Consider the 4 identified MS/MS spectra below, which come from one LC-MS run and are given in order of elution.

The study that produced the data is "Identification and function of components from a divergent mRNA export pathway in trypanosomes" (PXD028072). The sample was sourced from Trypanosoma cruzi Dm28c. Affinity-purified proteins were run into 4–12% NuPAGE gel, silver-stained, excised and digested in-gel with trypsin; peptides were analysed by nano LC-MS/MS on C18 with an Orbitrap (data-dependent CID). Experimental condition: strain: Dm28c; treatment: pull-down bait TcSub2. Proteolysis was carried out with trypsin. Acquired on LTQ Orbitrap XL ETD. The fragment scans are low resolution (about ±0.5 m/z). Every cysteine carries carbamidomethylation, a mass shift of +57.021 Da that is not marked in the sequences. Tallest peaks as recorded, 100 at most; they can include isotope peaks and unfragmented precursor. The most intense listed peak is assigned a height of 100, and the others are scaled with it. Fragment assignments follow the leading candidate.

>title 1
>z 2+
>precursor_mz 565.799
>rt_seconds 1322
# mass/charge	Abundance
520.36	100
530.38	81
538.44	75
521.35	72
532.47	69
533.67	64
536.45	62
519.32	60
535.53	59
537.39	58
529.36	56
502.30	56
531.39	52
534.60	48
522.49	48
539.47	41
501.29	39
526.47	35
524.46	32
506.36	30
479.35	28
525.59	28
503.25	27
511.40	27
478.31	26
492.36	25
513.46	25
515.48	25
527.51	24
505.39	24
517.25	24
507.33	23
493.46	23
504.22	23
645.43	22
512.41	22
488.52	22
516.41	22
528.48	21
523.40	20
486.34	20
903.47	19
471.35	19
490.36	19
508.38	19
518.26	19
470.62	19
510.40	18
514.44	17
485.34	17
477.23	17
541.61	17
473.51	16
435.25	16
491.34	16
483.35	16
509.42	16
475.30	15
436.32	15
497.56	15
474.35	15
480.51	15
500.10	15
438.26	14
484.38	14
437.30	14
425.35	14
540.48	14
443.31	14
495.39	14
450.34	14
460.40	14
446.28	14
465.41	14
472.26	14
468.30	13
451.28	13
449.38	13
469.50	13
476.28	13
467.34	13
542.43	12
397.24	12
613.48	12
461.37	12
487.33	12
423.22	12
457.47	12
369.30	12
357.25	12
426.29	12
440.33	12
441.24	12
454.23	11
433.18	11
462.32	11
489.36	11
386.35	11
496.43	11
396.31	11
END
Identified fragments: 446.28 y4, 645.43 y6 +AQ, 903.47 y8 +EE, 530.38 y9^2+ +R, 357.25 b3 +ARE, 486.34 b4 +E, 468.30 b4-H2O
Top candidate: AREEAQTIGR (90%)
Share of listed intensity explained: 7%

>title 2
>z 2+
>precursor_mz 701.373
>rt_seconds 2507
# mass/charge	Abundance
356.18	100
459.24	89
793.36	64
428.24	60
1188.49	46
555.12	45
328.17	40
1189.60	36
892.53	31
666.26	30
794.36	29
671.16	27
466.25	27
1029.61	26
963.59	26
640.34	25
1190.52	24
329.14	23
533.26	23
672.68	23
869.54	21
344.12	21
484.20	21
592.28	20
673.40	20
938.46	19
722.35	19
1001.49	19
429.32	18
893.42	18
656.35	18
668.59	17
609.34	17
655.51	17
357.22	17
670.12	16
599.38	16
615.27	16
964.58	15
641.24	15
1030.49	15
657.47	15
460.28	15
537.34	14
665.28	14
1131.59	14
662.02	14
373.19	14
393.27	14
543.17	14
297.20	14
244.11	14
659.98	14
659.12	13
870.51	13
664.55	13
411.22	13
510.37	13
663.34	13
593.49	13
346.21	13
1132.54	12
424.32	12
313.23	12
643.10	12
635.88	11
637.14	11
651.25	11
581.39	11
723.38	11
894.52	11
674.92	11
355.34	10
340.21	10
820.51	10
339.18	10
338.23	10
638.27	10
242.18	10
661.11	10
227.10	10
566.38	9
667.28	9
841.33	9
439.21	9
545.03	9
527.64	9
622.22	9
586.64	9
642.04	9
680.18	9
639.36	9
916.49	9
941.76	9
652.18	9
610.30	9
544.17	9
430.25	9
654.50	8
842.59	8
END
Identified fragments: 373.19 y3 +PTR, 533.26 y4 +C, 793.36 y6 +IF, 892.53 y7 +V, 963.59 y8 +A, 1131.59 y10 +PA, 566.38 y10^2+, 1188.49 y11 +G, 439.21 b5, 510.37 b6 +A, 609.34 b7 +V, 869.54 b9 +IF, 1029.61 b10 +C, 356.18 y3-NH3, 663.34 y5-NH3, 340.21 a4, 357.22 y3-NH3 13C, 610.30 b7 13C, 794.36 y6 13C, 870.51 b9 13C, 893.42 y7 13C, 964.58 y8 13C, 1030.49 b10 13C, 1132.54 y10 13C, 1189.60 y11 13C
Top candidate: GRGPAAVIFCPTR (99%)
Share of listed intensity explained: 33%

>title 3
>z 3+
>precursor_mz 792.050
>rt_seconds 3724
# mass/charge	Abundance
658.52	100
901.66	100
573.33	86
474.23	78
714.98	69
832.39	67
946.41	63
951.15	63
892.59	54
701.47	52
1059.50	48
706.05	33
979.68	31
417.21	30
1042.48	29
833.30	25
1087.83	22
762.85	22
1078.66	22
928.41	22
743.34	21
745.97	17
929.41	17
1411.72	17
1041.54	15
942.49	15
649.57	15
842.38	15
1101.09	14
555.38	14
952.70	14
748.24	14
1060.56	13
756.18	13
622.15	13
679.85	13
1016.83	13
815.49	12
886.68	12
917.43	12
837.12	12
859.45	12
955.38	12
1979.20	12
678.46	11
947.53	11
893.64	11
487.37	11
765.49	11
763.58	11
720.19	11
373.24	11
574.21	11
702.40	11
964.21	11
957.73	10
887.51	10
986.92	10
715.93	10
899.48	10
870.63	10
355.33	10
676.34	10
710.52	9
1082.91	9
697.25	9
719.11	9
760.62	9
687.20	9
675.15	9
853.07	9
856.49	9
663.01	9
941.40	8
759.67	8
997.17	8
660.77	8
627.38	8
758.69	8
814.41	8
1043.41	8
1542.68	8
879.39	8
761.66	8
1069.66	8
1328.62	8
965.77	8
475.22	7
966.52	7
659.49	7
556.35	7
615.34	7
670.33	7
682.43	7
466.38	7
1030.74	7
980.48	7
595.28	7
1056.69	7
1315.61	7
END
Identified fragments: 417.21 y3 +NQR, 474.23 y4 +G, 573.33 y5 +V, 701.47 y6 +Q, 832.39 y7 +M, 1315.61 y12, 658.52 y12^2+, 714.98 y13^2+ +L, 853.07 y15^2+ +FE, 1030.74 y18^2+ +EEP, 1087.83 y19^2+ +N, 670.33 b6, 946.41 b8 +FE, 1059.50 b9 +L, 1328.62 b12 +PDG, 1542.68 b14 +TI, 951.15 b17^2+ +MQV, 979.68 b18^2+ +G, 814.41 y7-H2O, 1078.66 y19-H2O^2+, 928.41 b8-H2O, 1041.54 b9-H2O, 1042.48 b9-NH3, 627.38 b11-H2O^2+, 762.85 b14-H2O^2+, 555.38 y5-H2O or b5-H2O, 706.05 y13-H2O^2+ or b13-H2O^2+, 892.59 b16-H2O^2+ or y16-H2O^2+, 901.66 y16^2+ or b16^2+, 1411.72 y13-NH3 or b13-H2O, 475.22 y4 13C, 574.21 y5 13C, 702.40 y6 13C, 833.30 y7 13C, 947.53 b8 13C, 1043.41 b9-NH3 13C, 1060.56 b9 13C
Top candidate: TVNEEPFELPDGTIMQVGNQR (99%)
Share of listed intensity explained: 64%

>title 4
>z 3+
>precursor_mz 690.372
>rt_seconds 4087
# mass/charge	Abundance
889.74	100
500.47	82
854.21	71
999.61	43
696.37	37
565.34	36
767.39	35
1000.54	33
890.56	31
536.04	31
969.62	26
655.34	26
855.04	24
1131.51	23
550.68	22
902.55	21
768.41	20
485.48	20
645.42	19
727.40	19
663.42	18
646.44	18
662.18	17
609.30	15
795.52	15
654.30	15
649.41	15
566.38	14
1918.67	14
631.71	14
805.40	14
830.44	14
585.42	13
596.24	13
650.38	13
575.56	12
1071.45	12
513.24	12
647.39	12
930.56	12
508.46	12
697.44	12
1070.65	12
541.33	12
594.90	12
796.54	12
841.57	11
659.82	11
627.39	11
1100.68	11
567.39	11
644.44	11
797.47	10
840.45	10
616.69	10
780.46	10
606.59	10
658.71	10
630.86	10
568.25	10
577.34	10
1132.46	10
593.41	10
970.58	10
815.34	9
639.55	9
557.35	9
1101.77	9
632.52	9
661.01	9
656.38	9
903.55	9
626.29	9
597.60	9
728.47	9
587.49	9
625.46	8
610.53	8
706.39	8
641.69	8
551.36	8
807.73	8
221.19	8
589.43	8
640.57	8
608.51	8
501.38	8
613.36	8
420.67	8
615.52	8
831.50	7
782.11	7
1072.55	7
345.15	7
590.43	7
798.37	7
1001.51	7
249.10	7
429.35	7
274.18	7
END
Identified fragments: 577.34 y5, 706.39 y6 +E, 805.40 y7 +V, 902.55 y8 +P, 999.61 y9 +P, 500.47 y9^2+, 1100.68 y10 +T, 615.52 y11^2+ +E, 274.18 b2 +LC, 345.15 b3 +A, 541.33 b5 +PV, 727.40 b7 +EG, 840.45 b8 +L, 420.67 b8^2+, 485.48 b9^2+ +E, 1070.65 b10 +T, 536.04 b10^2+, 854.21 y16-H2O^2+, 889.74 y17-H2O^2+, 575.56 b11-H2O^2+, 969.62 b9 or y18-H2O^2+, 728.47 b7 13C, 903.55 y8 13C, 1000.54 y9 13C, 1101.77 y10 13C
Top candidate: LCAPVEGLETPPVEVLAFK (99%)
Share of listed intensity explained: 38%